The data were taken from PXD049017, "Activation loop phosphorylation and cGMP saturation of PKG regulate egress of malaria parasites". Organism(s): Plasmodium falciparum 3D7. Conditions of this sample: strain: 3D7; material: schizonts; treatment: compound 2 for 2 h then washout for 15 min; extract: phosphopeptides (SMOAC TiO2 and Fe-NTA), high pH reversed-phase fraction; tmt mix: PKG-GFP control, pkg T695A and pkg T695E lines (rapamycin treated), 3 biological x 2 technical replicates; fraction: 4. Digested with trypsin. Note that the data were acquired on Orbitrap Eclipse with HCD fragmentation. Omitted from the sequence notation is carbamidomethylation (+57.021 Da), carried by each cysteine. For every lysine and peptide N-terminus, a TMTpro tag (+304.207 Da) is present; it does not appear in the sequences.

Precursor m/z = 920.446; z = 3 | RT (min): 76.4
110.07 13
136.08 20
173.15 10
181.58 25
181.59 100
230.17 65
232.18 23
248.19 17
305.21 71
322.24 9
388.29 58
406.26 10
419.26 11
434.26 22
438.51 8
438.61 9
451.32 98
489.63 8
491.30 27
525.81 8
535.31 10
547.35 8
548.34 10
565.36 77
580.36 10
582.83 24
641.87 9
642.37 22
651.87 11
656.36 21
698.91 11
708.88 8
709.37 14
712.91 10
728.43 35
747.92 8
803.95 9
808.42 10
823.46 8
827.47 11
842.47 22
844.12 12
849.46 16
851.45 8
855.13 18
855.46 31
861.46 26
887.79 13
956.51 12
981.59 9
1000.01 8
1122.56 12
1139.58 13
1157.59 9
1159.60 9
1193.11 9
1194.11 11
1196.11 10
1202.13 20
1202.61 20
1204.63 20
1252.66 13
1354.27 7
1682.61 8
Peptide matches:
#1 EKDS(ph)NFIS(ph)NNNYNK (confidence 99%)
Elemental formula: C95[13C]21H184N24[15N]6O42P2 | Explained intensity: 41% | Bond coverage: 7 of 13 | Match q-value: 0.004 | From protein: PH domain-containing protein (PF3D7_1141300, Q8IHV2) | Protein's organism: Plasmodium falciparum | Neutral mass: 2758.316 Da
Ions assigned: 136.08 (immonium Y) | 305.21 (whole tag) | 406.26 (a1) | 434.26 (b1) | 451.32 (y1) | 491.30 (b3^2+) | 525.81 (b4-H3PO4^2+) | 547.35 (y2-H2O) | 548.34 (y2-NH3) | 565.36 (y2) | 582.83 (b5-H3PO4^2+) | 656.36 (b6-H3PO4^2+) | 712.91 (b7-H3PO4^2+) | 728.43 (y3) | 842.47 (y4) | 887.79 (prec-H3PO4^3+) | 956.51 (y5) | 981.59 (b3) | 1139.58 (y7-H3PO4) | 1252.66 (y8-H3PO4)